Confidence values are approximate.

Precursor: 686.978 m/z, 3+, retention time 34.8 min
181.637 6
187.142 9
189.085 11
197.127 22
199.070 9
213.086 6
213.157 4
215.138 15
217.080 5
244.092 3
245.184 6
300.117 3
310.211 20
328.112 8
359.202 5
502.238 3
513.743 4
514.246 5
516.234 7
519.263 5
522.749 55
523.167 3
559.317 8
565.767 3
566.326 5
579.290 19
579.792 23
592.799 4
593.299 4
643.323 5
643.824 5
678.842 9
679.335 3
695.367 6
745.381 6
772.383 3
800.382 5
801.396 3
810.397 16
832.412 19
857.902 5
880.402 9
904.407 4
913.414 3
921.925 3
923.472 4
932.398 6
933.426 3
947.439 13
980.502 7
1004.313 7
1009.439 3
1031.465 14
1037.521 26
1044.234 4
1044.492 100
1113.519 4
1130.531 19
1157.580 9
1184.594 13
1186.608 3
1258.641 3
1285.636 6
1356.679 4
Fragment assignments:
- 189.085: a2
- 199.070: b2-H2O
- 217.080: b2
- 244.092: internal-GGE
- 328.112: b3-H2O
- 519.263: y9++
- 566.326: y4
- 592.799: y10++
- 593.299: y10++ isotope
- 643.323: y11++
- 643.824: y11++ isotope
- 678.842: y12++
- 695.367: y5
- 800.382: y15++
- 810.397: y6
- 913.414: y17-NH3++
- 921.925: y17++
- 923.472: y7
- 980.502: y8
- 1037.521: y9
- 1184.594: y10
- 1285.636: y11
- 1356.679: y12
Match: DTENGGEATFGGIDESK(cam)FK
Confidence: medium, 65%
Lower-ranked matches: DTENGGEATFGGIDESKFK(cam) [very low, 5%]
Same sequence; the site is what is uncertain.
Measured neutral mass: 2057.912 Da

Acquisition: The biological material was derived from Saccharomyces cerevisiae. Sample details: strain: BY4741; material: isolated vacuoles; genotype: vps35 deletion; time: stationary phase. Proteolysis: trypsin. Which instrument and fragmentation? Orbitrap Eclipse and HCD.